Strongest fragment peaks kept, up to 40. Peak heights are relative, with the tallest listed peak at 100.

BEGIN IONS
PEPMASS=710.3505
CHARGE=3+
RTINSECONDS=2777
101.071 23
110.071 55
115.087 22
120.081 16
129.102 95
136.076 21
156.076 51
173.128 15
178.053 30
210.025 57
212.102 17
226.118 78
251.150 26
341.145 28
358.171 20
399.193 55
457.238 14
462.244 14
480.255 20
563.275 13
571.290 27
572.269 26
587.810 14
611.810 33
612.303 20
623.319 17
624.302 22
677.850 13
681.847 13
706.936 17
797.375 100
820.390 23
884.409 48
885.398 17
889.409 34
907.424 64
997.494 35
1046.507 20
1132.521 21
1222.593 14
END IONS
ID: IHTQPNESPQLSPQDVTTH
Confidence: 0.90
PTMs: none; Molecular formula: C90H141N27O33; Monoisotopic mass: 2128.0185 Da; Precursor mass error: +5.2 ppm; Intensity explained: 67%; Source protein: Pre-mRNA-processing-splicing factor 8 (PRPF8, Q6P2Q9); Location: 2178-2196; Termini: one end was not made by the enzyme; Order not fixed by the main ion series: I1-H2, P5-E7, P13-Q14
Fragment assignments: Q immonium (101.071) | H immonium (110.071) | y1 (156.076) | internal PN (212.102) | internal QP (226.118) | b2 (251.150) | internal PNE (341.145) | y3 (358.171) | y7^2 (399.193) | y4 (457.238) | b4-18 (462.244) | b4 (480.255) | y10^2 (563.275) | y5 (572.269) | y11^2 (611.810) | b11^2 (623.319) | y7 (797.375) | b7 (820.390) | y8 (884.409) | y16^2 (889.409) | b8 (907.424) | y9 (997.494) | b10 (1132.521) | y11 (1222.593)

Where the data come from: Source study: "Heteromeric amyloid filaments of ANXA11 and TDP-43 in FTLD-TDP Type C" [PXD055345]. Taxonomy: Homo sapiens. Conditions of this sample: material: prefrontal cortex, sarkosyl-insoluble filament extract; clinical group: FTLD-TDP type C; extract: sarkosyl-insoluble, chymotrypsin digest; fraction: 3. Cleavage enzyme: chymotrypsin. For these measurements the instrument was Q Exactive Plus and fragmentation was done by HCD.